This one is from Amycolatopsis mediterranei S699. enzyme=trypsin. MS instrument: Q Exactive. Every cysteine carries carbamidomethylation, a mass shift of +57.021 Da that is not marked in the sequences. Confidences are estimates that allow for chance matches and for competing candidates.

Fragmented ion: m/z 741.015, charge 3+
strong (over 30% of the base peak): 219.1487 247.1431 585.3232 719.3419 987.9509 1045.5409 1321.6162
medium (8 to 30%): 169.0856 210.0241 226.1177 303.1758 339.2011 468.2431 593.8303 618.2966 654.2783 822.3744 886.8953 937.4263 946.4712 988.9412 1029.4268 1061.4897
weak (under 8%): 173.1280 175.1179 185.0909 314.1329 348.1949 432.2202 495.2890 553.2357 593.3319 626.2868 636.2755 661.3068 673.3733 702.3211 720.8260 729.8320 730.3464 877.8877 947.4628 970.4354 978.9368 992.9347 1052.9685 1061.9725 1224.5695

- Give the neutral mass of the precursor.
  2220.023 Da, obtained as 3 × (m/z − 1.00728).

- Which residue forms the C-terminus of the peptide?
  Arginine, written R.

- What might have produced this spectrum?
  VFTTEGQHPYDQVTWEQR (prob. 0.99)

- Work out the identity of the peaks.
  175.1179 is y1, 303.1758 is y2, 432.2202 is y3, 618.2966 is y4, 719.3419 is y5, 946.4712 is y7, 1061.4897 is y8, 1224.5695 is y9, 1321.6162 is y10, 661.3068 is y10^2+, 729.8320 is y11^2+, 822.3744 is y13^2+, 886.8953 is y14^2+, 937.4263 is y15^2+, 987.9509 is y16^2+, 247.1431 is b2, 348.1949 is b3, 702.3211 is b12^2+, 720.8260 is y11-H2O^2+, 877.8877 is y14-H2O^2+, 978.9368 is y16-H2O^2+, 1052.9685 is y17-NH3^2+, 219.1487 is a2

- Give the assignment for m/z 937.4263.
  The ion y15^2+ accounts for m/z 937.4263: the last 15 residues (TEGQHPYDQVTWEQR), charge 2+.

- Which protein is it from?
  Vitamin B12-dependent ribonucleotide reductase (RAM_12180, A0A9R0NUM4), residues 28 to 45.